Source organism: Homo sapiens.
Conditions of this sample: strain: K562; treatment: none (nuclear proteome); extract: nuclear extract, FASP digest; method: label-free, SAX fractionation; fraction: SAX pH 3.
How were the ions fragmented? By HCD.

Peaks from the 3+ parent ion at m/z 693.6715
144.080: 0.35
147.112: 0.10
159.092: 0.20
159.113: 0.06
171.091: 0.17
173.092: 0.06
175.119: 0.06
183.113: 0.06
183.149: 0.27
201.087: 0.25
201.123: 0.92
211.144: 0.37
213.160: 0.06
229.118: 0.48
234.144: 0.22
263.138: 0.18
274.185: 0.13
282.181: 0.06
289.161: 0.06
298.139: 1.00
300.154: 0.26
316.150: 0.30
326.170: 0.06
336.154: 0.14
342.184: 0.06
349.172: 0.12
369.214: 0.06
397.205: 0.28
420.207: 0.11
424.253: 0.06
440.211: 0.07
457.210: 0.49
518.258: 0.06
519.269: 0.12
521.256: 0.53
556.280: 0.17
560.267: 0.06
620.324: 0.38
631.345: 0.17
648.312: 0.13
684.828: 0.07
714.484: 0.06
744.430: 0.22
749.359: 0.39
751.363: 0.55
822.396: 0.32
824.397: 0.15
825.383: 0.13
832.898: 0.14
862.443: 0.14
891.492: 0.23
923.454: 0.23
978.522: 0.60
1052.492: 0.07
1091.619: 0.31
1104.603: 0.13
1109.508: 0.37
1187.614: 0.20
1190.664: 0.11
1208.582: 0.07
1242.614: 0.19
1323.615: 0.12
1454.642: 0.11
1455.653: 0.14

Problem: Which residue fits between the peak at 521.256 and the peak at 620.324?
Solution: Measured gap 99.068 versus residue mass 99.068: a match to valine (V).

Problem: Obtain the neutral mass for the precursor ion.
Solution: M = (m/z − 1.00728) × 3 = 2077.993 Da.

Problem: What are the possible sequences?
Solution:
* DLSVPLMDVGETAMVTADSK (secure)

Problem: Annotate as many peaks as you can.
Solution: 298.139 b3-H2O; 201.123 a2; 751.363 y7; 521.256 y5; 457.210 int. PLMD; 229.118 b2; 620.324 y6; 1109.508 y11; 211.144 int. PL; 822.396 y8; 316.150 b3; 397.205 b4-H2O; 183.149 int. PL-CO; 923.454 y9; 234.144 y2; 556.280 int. PLMDV; 832.898 y16(2+); 1455.653 y14 13C; 349.172 y3; 1323.615 y13; 1454.642 y14; 420.207 y4; 147.112 y1; 1208.582 y12; 1052.492 y10; 173.092 int. TA; 342.184 int. PLM

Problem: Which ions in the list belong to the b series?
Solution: b2 and b3.